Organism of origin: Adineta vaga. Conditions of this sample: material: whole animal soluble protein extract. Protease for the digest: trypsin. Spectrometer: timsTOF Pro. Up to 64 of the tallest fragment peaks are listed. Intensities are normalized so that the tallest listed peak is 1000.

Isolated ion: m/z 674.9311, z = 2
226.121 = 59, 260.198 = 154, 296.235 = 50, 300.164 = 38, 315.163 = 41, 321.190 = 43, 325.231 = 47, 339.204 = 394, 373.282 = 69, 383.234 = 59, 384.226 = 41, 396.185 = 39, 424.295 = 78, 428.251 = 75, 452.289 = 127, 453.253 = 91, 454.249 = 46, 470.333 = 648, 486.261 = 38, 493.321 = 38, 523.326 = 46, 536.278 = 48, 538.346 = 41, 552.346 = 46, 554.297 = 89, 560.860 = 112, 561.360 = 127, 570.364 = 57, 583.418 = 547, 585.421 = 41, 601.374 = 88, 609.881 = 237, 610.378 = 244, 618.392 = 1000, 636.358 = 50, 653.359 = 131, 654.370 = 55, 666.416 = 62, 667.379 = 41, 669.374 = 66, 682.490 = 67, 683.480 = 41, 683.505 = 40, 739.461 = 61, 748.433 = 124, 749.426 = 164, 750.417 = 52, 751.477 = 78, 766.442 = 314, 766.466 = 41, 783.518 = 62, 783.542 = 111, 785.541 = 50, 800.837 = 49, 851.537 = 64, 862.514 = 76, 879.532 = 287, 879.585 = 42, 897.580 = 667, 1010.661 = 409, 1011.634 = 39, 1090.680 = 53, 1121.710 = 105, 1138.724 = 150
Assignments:
260.198	y2+ +LK
373.282	y3+ +L
470.333	y4+ +P
583.418	y5+ +L
682.490	y6+ +V
783.542	y7+ +T
897.580	y8+ +N
1010.661	y9+ +I
1138.724	y10+ +Q
618.392	y11++ +P
339.204	b3+ +LPQ
452.289	b4+ +I
667.379	b6+ +NT
766.442	b7+ +V
879.532	b8+ +L
560.860	y10-H2O++
609.881	y11-NH3++
321.190	b3-H2O+
748.433	b7-H2O+
749.426	b7-NH3+
862.514	b8-NH3+
424.295	a4+
851.537	a8+
666.416	precursor-NH3++
226.121	int(PQ)
428.251	int(INTV)
554.297	int(PQINT)
561.360	y10-H2O++ M+1
610.378	y11-NH3++ M+1
First choice: LPQINTVLPLLK (confident)
Modified residues: none
Monoisotopic mass: 1347.8490 Da
Precursor mass error: -1.0 ppm
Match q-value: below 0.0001
Stretches of unproven order: L11-K12